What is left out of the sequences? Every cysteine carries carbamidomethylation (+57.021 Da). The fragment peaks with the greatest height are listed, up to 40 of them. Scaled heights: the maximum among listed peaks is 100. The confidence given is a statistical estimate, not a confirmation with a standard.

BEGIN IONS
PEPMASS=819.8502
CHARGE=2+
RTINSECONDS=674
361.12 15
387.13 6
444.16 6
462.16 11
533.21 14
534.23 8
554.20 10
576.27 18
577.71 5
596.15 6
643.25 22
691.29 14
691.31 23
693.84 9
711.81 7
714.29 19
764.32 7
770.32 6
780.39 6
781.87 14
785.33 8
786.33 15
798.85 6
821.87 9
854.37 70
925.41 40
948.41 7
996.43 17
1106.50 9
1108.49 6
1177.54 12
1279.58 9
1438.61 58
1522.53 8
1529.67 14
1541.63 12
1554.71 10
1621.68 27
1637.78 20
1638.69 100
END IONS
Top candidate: no reliable match

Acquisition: The proteins had been digested by trypsin. Mass spectrometer used: timsTOF Pro.